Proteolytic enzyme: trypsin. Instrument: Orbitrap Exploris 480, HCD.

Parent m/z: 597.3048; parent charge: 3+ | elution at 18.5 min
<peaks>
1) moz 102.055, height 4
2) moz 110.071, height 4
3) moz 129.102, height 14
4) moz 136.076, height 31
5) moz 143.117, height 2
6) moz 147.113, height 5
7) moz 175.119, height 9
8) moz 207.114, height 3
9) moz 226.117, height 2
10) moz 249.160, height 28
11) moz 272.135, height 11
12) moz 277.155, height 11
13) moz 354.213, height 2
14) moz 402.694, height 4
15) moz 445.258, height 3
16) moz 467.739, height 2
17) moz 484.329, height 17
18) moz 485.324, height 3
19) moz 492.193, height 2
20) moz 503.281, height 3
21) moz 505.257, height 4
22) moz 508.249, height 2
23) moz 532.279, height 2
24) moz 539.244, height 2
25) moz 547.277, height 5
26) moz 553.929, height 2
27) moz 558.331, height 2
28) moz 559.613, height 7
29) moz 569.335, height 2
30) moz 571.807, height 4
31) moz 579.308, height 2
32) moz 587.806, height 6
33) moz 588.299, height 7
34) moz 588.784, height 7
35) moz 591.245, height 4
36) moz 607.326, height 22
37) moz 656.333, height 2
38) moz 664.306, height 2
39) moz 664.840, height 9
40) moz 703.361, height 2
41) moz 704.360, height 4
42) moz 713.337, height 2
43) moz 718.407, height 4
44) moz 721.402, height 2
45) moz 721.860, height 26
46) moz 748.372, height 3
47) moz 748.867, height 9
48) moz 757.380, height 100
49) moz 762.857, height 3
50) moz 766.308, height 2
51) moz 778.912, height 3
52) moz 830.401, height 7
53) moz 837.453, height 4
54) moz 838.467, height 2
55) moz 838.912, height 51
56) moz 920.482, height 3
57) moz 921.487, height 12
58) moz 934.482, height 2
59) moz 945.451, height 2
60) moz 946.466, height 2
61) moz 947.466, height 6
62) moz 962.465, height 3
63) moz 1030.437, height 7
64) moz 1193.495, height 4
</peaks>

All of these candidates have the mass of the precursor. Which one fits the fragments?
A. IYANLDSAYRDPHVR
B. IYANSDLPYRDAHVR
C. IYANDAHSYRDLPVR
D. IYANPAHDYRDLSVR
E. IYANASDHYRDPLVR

The answer is C, IYANDAHSYRDLPVR. The matched b and y ions number 6 for A, 7 for B, 10 for C, 6 for D and 7 for E.

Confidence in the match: very strong
Identified fragments:
y1: 175.119
y4: 484.329
y8(2+): 503.281
y9(2+): 571.807
y10(2+): 607.326
y11(2+): 664.840
y12(2+): 721.860
y13(2+): 757.380
y13(3+): 505.257
y14(2+): 838.912
y14(3+): 559.613
b2: 277.155
y3-17: 354.213
y13-18(2+): 748.372
y13-17(2+): 748.867
y14-17(2+): 830.401
a2: 249.160
internal-RD: 272.135
imm. H: 110.071
imm. Y: 136.076